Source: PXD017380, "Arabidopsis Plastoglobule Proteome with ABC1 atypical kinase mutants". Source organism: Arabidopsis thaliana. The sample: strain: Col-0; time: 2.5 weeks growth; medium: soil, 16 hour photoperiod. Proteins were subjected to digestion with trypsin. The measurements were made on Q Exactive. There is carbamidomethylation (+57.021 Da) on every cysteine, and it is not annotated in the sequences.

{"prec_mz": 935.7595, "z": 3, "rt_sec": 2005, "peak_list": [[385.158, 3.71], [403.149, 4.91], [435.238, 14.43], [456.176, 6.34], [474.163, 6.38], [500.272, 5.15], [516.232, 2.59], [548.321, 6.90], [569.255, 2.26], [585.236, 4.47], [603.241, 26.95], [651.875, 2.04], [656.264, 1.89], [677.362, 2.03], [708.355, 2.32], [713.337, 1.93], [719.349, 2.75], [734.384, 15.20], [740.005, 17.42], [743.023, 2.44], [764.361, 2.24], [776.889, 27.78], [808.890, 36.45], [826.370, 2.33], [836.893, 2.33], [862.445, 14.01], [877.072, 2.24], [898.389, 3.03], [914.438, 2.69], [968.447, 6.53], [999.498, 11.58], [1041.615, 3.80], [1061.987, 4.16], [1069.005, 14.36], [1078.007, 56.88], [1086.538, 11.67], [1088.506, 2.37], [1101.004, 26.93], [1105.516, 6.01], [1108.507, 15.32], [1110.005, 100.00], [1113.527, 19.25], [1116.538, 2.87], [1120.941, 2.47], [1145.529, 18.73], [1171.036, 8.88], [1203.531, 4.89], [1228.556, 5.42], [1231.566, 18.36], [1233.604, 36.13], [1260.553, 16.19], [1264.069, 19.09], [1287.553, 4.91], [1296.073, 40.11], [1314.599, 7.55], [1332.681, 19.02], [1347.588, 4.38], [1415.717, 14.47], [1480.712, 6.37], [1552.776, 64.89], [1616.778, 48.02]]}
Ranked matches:
#1 ITADDAPGETW(+31.99)HM(+15.99)VFSHQGEIPYR (0.60)
#2 ITADDAPGETW(+31.99)H(+15.99)MVFSHQGEIPYR (0.30)
These differ only in where the modification sits.
Measured neutral mass: 2804.257 Da
What each peak is for the first candidate:
mz,ion
1110.005,y18^2
1552.776,y13-CH4SO
1078.007,y18-CH4SO^2
1616.778,y13
1296.073,y22^2
808.890,y13^2
1233.604,y10
776.889,y13-CH4SO^2
603.241,internal PGETW(+31.99)
1101.004,y18-H2O^2
1113.527,y19-CH4SO^2
1264.069,y22-CH4SO^2
1332.681,y11
1145.529,y19^2
1260.553,y21^2
734.384,y6
1415.717,y12-CH4SO
435.238,y3
862.445,y7
1086.538,y9
999.498,y8
548.321,y4
968.447,y15^2
1228.556,y21-CH4SO^2
1287.553,y22-NH3^2
403.149,internal TADD
516.232,b5
569.255,b6-H2O
677.362,y5